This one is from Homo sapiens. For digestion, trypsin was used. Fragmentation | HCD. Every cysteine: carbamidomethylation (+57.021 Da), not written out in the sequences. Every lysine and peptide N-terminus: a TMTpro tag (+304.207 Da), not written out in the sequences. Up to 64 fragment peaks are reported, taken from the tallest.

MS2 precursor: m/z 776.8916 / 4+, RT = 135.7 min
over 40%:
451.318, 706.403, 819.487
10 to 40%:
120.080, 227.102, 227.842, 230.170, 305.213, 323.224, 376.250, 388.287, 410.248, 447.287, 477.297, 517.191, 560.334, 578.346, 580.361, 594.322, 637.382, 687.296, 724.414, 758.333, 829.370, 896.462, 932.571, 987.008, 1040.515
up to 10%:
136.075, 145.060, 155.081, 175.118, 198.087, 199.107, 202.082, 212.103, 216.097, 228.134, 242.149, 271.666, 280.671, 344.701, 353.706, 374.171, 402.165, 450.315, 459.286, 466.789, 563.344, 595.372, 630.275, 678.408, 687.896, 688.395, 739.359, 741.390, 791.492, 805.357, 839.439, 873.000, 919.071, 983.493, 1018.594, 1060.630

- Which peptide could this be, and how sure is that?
  - ATTQLIQSNLSNNM[Oxidation]NNGSGDSGEK [99%]

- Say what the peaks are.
  145.06 GS internal
198.09 QS-H2O internal
202.08 SN internal
216.10 QS internal
228.13 NL internal
242.15 QL internal
305.21 tag ion
353.71 y4-H2O²⁺
376.25 b1
451.32 y1
459.29 b2-H2O
477.30 b2
560.33 b3-H2O
578.35 b3
580.36 y2
637.38 y3
678.41 a4
688.40 b4-H2O
706.40 b4
724.41 y4
791.49 a5
819.49 b5
839.44 y5
896.46 y6
932.57 b6
983.49 y7
1040.52 y8
1060.63 b7